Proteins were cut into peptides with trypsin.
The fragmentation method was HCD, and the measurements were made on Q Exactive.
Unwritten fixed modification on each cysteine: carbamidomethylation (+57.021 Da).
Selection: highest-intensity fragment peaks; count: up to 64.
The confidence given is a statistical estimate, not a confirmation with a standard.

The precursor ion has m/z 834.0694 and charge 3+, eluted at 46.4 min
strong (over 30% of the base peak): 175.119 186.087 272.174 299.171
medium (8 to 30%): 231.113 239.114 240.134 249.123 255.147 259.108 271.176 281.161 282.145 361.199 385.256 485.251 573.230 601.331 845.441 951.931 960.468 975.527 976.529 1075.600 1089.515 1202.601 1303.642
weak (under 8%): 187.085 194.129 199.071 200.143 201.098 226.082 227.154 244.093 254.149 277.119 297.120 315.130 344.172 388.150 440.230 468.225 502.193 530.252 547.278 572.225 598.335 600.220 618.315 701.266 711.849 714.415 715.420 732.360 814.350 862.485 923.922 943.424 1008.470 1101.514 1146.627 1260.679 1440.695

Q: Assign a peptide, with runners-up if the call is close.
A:
1. NAIWIGGSCTHTLEDINAWWR (prob. 99%)

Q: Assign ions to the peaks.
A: 175.119 y1, 186.087 b2, 239.114 internal TH, 271.176 a3, 281.161 b3-H2O, 282.145 b3-NH3, 299.171 b3, 344.172 y2-NH3, 361.199 y2, 468.225 b4-NH3, 485.251 b4, 530.252 y3-NH3, 547.278 y3, 598.335 b5, 618.315 y4, 711.849 y11-H2O++, 732.360 y5, 845.441 y6, 951.931 y16++, 960.468 y7, 1008.470 y17++, 1089.515 y8, 1101.514 y18++, 1202.601 y9, 1303.642 y10, 1440.695 y11
Looks chimeric with: EFENAVNFISEIPR [z=2] - 272.174 y2, 277.119 b2, 385.256 y3, 601.331 y5, 714.415 y6, 975.527 y8